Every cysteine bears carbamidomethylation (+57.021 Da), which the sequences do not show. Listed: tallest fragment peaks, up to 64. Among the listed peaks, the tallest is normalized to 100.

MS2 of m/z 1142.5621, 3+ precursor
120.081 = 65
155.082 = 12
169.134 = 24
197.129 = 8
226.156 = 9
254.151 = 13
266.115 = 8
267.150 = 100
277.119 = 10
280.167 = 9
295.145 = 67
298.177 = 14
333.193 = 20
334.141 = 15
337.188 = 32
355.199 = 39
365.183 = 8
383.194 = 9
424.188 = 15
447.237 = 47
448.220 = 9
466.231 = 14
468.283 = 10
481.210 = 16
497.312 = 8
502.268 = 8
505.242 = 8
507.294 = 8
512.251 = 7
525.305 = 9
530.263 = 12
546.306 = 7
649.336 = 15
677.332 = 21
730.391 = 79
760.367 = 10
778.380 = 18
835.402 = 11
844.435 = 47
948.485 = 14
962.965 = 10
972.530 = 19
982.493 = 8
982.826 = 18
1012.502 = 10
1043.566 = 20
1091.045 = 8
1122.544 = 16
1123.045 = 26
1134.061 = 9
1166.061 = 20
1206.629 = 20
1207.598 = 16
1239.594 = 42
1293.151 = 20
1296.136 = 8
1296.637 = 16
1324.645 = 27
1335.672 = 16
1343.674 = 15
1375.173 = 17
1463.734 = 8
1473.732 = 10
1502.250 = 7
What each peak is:
y(2) +WK 333.193
y(3) +N 447.237
y(4) +V 546.306
y(6) +PS 730.391
y(7) +N 844.435
y(8) +K 972.530
y(9) +A 1043.566
y(10) +Y 1206.629
y(11) +E 1335.672
y(12) +Q 1463.734
y(16) 2+ 962.965
y(17) 2+ +V 1012.502
y(19) 2+ +GY 1122.544
y(20) 2+ +S 1166.061
y(22) 2+ +IF 1296.136
y(23) 2+ +G 1324.645
y(24) 2+ +T 1375.173
b(2) +FF 295.145
b(3) +E 424.188
b(4) +G 481.210
b(6) +PV 677.332
b(7) +T 778.380
b(8) +G 835.402
b(9) +I 948.485
y(20)-CH4SO 2+ 1134.061
b(7)-H2O 760.367
a(2) 267.150
a(6) 649.336
int(GP) 155.082
int(PV-CO) 169.134
int(PV) 197.129
int(GPV) 254.151
int(FE) 277.119
int(PVT-H2O) 280.167
int(PVT) 298.177
int(FEG) 334.141
int(GPVT) 355.199
int(EGPV) 383.194
int(PVTGI) 468.283
Imm-F 120.081
y(19) 2+ isotope 1123.045
y(22) 2+ isotope 1296.637
Assignment: FFEGPVTGIFSGYVNSM[Oxidation]LQEYAKNPSVNWK (prob. 99%)
Modified residues: oxidation on M17
Formula: C159H229N37O46S
Precursor error: +6.0 ppm

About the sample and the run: The sample was prepared from Homo sapiens. Conditions of this sample: clinical group: histologically normal; time: fetal; material: ovary; extract: basic reversed-phase peptide fractionation; method: basic reversed-phase fractionation, LTQ Orbitrap Velos; fraction: 04. enzyme=trypsin. For these spectra the fragmentation method was HCD.